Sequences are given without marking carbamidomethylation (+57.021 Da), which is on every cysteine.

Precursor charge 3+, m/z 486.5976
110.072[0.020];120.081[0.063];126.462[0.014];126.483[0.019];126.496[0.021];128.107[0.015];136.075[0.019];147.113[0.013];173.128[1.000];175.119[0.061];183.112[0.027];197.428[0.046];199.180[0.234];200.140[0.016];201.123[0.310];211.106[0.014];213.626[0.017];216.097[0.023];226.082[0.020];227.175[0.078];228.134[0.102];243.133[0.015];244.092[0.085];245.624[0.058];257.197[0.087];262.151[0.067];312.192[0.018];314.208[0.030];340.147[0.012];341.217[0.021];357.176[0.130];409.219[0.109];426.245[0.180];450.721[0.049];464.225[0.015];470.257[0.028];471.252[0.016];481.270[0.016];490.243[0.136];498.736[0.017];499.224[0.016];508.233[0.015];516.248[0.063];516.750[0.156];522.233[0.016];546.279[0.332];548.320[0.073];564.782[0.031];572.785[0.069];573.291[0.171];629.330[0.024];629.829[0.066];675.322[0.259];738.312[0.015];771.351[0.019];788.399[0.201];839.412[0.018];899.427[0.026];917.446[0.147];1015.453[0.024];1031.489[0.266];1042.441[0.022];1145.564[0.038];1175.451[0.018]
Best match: SLILNELEHFSR, almost certain
Chemical formula: C65H104N18O20
Explained intensity: 72%
Bonds covered: 10 of 11
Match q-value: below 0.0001
Species: Sordaria macrospora
Residues the ladder does not order: S1-L2
Assigned peaks:
- 110.072: imm. H
- 120.081: imm. F
- 173.128: a2
- 175.119: y1
- 183.112: b2-H2O
- 199.180: internal LI-CO
- 200.140: internal LN-CO
- 201.123: b2
- 216.097: internal NE-CO
- 226.082: internal NE-H2O
- 227.175: internal LI
- 228.134: internal LN
- 243.133: internal EL
- 244.092: internal NE
- 262.151: y2
- 314.208: b3
- 341.217: internal ILN
- 357.176: internal LNE
- 409.219: y3
- 470.257: internal ILNE
- 516.248: y8++
- 546.279: y4
- 572.785: y9++
- 629.330: y10++
- 675.322: y5
- 788.399: y6
- 899.427: y7-H2O
- 917.446: y7
- 1031.489: y8

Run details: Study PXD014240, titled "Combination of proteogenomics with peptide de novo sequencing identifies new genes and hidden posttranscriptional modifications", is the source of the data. The sample was obtained from Sordaria macrospora. Sample conditions: strain: R19027 (wild type); genotype: wild type; genome: PRJNA391581; material: mycelium; time: 7 days; medium: BMM liquid medium; method: trypsin digestion, pH 8. enzyme=trypsin.